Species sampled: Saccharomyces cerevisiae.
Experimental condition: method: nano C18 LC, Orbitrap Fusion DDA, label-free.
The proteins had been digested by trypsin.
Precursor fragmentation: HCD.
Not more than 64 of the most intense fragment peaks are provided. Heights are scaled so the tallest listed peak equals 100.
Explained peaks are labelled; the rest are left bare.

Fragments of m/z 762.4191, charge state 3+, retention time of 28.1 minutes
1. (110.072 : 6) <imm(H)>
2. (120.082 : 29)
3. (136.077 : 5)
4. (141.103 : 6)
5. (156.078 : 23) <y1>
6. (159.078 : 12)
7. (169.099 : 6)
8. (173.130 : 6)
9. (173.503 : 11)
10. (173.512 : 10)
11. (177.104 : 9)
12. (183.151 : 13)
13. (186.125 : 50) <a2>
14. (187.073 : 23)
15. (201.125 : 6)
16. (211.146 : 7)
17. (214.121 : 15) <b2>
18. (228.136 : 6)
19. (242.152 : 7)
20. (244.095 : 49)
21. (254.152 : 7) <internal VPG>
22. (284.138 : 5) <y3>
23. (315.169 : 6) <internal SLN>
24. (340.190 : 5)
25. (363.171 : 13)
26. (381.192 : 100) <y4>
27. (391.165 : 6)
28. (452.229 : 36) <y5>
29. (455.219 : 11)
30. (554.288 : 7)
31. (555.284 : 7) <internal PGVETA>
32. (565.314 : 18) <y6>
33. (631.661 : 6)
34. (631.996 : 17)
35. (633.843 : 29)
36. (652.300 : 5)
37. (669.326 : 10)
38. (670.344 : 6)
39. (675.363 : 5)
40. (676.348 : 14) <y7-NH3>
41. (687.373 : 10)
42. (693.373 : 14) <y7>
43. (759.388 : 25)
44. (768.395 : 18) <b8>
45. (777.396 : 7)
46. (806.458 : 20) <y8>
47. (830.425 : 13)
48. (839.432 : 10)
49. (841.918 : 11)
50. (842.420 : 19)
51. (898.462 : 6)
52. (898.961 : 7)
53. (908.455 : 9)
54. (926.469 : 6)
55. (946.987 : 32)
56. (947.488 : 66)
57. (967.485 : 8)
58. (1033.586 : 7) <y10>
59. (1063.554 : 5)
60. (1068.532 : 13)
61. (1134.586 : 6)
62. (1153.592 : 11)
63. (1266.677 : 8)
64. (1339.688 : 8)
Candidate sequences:
1. NVPGVETANVASLNLLQLAPGAH (confidence 0.90)
Modifications: none; Chemical formula: C100H165N29O32; Precursor mass error: +7.8 ppm; Bond coverage: 10 of 22; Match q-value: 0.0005; Order not fixed by the main ion series: N1-V2, P3-A8, N9-L13, N14-L15, G21-A22